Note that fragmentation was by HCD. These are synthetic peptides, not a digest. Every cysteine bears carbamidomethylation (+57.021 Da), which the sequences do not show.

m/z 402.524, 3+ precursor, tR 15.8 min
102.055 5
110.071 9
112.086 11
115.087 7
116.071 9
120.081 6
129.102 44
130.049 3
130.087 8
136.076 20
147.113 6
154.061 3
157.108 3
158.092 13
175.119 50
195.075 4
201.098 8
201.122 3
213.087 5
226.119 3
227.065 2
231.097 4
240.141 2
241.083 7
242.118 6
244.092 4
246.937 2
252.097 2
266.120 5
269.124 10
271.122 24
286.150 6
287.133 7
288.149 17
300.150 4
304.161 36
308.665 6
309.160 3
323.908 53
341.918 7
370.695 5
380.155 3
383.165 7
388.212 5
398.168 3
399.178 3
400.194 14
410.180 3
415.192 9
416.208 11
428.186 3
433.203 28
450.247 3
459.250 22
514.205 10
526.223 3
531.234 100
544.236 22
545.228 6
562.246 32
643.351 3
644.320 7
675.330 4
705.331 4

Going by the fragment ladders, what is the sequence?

Precursor m/z 402.524 at 3+ works out to 1204.550 Da neutral mass.

From the C-terminus, the y series, with water plus one proton (19.018) as its origin:
y1 175.119: +156.101 = R
y2 304.161: +129.042 = E
y3 433.203: +129.042 = E
y4 562.246: +129.043 = E
y5 675.330: +113.084 = L/I
MH+ - last y ion: 530.23 = a gap, left open

b series | from N-terminus | start H+ (1.007):
b2 288.149: +287.142 = possibly M + R, or T + W (order not shown)
b3 416.208: +128.059 = Q
b4 531.234: +115.026 = D
b5 644.320: +113.086 = L/I

Reading, N- to C-terminus: (287.142 Da)QDLEEER (unresolved stretches are given as masses). L stands for leucine or isoleucine, which have the same mass.

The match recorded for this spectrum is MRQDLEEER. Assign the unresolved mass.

287.142 Da is MR, whose residues add up to 287.142.
Its calculated mass is 1204.551 Da, and the precursor gives 1204.550.

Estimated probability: 99%
Ion assignments:
  102.06 imm E
  112.09 imm R-NH3
  157.11 y1-H2O
  158.09 y1-NH3
  175.12 y1
  244.09 int(QD)
  266.12 b4++
  271.12 b2-NH3
  286.15 y2-H2O
  287.13 y2-NH3
  288.15 b2
  304.16 y2
  388.21 a3
  399.18 b3-NH3
  400.19 int(RQD)
  415.19 y3-H2O
  416.21 b3
  433.20 y3
  514.21 b4-NH3
  531.23 b4
  544.24 y4-H2O
  562.25 y4
  644.32 b5
  675.33 y5